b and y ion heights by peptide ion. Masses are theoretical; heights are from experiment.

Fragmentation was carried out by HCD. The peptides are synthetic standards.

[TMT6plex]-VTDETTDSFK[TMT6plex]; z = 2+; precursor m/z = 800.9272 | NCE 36
329.239 -> 56 b1, 376.276 -> 42 y1, 430.286 -> 15 b2, 523.344 -> 17 y2, 545.313 -> 75 b3, 610.376 -> 100 y3
674.356 -> 25 b4, 725.403 -> 13 y4, 775.404 -> 13 b5, 826.451 -> 16 y5, 876.451 -> 7 b6, 927.498 -> 20 y6
991.478 -> 59 b7, 1056.541 -> 34 y7, 1078.510 -> 12 b8, 1171.568 -> 14 y8, 1225.579 -> 6 b9, 1272.616 -> 40 y9

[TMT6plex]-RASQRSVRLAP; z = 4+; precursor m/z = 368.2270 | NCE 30
116.071 -> 100 y1, 187.108 -> 12 y2, 193.639 -> 10 b1(2+), 229.158 -> 3 b2(2+), 272.674 -> 4 b3(2+), 276.838 -> 18 b5(3+)
300.192 -> 4 y3, 305.849 -> 4 b6(3+), 321.700 -> 10 y6(2+), 336.703 -> 5 b4(2+), 338.872 -> 8 b7(3+), 390.905 -> 14 b8(3+)
428.600 -> 5 b9(3+), 456.293 -> 4 y4, 458.270 -> 14 b6(2+), 463.780 -> 5 y8(2+), 507.296 -> 15 y9(2+), 507.804 -> 10 b7(2+)
542.815 -> 15 y10(2+), 555.361 -> 5 y5, 642.393 -> 11 y6

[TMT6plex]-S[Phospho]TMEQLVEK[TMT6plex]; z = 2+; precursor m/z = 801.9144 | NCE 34
376.276 -> 100 y1, 397.169 -> 27 b1, 498.216 -> 3 b2, 505.318 -> 74 y2, 604.387 -> 59 y3, 629.257 -> 7 b3
717.471 -> 41 y4, 758.299 -> 16 b4, 845.529 -> 29 y5, 886.358 -> 13 b5, 974.572 -> 19 y6, 999.442 -> 6 b6
1098.510 -> 8 b7, 1105.612 -> 15 y7, 1206.660 -> 19 y8, 1227.553 -> 4 b8

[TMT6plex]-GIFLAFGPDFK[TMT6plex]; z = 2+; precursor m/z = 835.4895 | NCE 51
287.192 -> 100 b1, 376.276 -> 13 y1, 400.276 -> 74 b2, 523.344 -> 16 y2, 547.344 -> 57 b3, 638.371 -> 1 y3
660.428 -> 19 b4, 731.465 -> 6 b5, 735.424 -> 2 y4, 792.445 -> 2 y5

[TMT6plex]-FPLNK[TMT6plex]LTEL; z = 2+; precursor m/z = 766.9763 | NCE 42
377.239 -> 100 b1, 474.291 -> 8 b2, 529.842 -> 23 b5(2+), 530.334 -> 8 y7(2+), 578.861 -> 2 y8(2+), 586.384 -> 13 b6(2+)
587.375 -> 11 b3, 636.908 -> 7 b7(2+), 701.418 -> 20 b4, 832.534 -> 9 y5, 946.577 -> 12 y6, 1059.661 -> 4 y7
1156.714 -> 34 y8

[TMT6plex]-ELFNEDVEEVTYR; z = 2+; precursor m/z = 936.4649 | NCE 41
175.119 -> 49 y1, 338.182 -> 16 y2, 359.213 -> 100 b1, 439.230 -> 11 y3, 472.297 -> 51 b2, 538.298 -> 30 y4
619.365 -> 29 b3, 667.341 -> 24 y5, 733.408 -> 23 b4, 796.384 -> 5 y6, 862.451 -> 11 b5, 895.452 -> 50 y7
977.478 -> 77 b6, 1010.479 -> 14 y8, 1076.546 -> 12 b7, 1139.521 -> 7 y9, 1205.589 -> 13 b8, 1253.564 -> 10 y10
1334.631 -> 11 b9, 1400.633 -> 12 y11, 1433.700 -> 2 b10, 1513.717 -> 12 y12

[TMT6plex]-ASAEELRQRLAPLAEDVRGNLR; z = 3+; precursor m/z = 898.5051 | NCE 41
175.119 -> 100 y1, 288.203 -> 12 y2, 301.207 -> 55 b1, 357.722 -> 57 y6(2+), 388.239 -> 42 b2, 459.267 -> 89 y4
493.777 -> 14 b7(2+), 588.319 -> 76 b4, 620.344 -> 11 y11(2+), 635.857 -> 18 b9(2+), 655.862 -> 9 y12(2+), 692.399 -> 14 b10(2+)
714.437 -> 76 y6, 717.362 -> 91 b5, 829.464 -> 22 y7, 830.446 -> 33 b6, 854.484 -> 11 y15(2+), 933.026 -> 16 b15(2+)
990.539 -> 60 b16(2+), 1146.635 -> 10 b19(2+)

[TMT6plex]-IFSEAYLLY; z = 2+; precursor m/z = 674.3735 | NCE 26
182.081 -> 5 y1, 295.165 -> 18 y2, 408.249 -> 1 y3, 490.323 -> 1 b2, 706.397 -> 5 b4, 777.434 -> 46 b5
940.498 -> 100 b6, 1053.582 -> 81 b7, 1166.666 -> 5 b8

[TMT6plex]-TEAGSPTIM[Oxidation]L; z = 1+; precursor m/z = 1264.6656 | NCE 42
279.137 -> 8 y2, 331.218 -> 51 b1, 460.260 -> 100 b2, 531.298 -> 48 b3, 588.319 -> 64 b4, 675.351 -> 55 b5
772.404 -> 6 b6, 873.452 -> 13 b7

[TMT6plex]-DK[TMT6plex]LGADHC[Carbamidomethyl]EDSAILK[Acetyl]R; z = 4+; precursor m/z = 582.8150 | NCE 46
175.119 -> 27 y1, 345.197 -> 6 b1, 345.224 -> 4 y2, 351.731 -> 6 b2(2+), 399.233 -> 6 b7(3+), 408.273 -> 5 b3(2+)
436.784 -> 11 b4(2+), 452.576 -> 1 b8(3+), 458.309 -> 20 y3, 472.302 -> 11 b5(2+), 495.590 -> 1 b9(3+), 529.816 -> 100 b6(2+)
533.933 -> 2 b10(3+), 571.393 -> 7 y4, 598.345 -> 6 b7(2+), 642.430 -> 5 y5, 729.462 -> 11 y6, 844.489 -> 6 y7
973.531 -> 3 y8, 1058.625 -> 2 b6, 1133.562 -> 2 y9

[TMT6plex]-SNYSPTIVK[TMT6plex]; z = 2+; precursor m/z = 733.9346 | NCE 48
317.202 -> 63 b1, 376.276 -> 75 y1, 431.245 -> 100 b2, 475.344 -> 44 y2, 588.428 -> 14 y3, 594.308 -> 52 b3
681.341 -> 46 b4, 689.476 -> 6 y4, 778.393 -> 2 b5, 786.529 -> 18 y5, 873.561 -> 5 y6, 879.441 -> 14 b6
992.525 -> 2 b7

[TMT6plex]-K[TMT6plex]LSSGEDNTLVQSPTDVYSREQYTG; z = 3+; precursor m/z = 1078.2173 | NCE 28
588.337 -> 38 b7(2+), 645.359 -> 6 b8(2+), 695.883 -> 62 b9(2+), 708.326 -> 12 y12(2+), 752.425 -> 100 b10(2+), 801.959 -> 100 b11(2+)
840.385 -> 12 y7, 865.988 -> 81 b12(2+), 909.504 -> 50 b13(2+), 1003.448 -> 19 y8, 1102.516 -> 12 y9, 1415.644 -> 38 y12
1502.676 -> 19 y13, 1630.734 -> 6 y14

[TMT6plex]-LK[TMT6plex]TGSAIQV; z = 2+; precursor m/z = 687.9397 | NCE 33
246.145 -> 12 y2, 343.254 -> 4 b1, 359.229 -> 2 y3, 429.794 -> 2 b4(2+), 473.310 -> 12 b5(2+), 508.829 -> 61 b6(2+)
565.371 -> 81 b7(2+), 629.400 -> 100 b8(2+), 700.512 -> 2 b2, 945.613 -> 2 b5, 1016.650 -> 8 b6, 1032.625 -> 2 y8
1129.734 -> 10 b7

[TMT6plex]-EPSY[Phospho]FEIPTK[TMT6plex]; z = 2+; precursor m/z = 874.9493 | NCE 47
359.213 -> 100 b1, 376.276 -> 47 y1, 456.266 -> 10 b2, 477.323 -> 21 y2, 543.298 -> 16 b3, 574.376 -> 79 y3
687.460 -> 7 y4, 786.327 -> 8 b4, 816.503 -> 1 y5, 933.396 -> 5 b5, 1062.438 -> 8 b6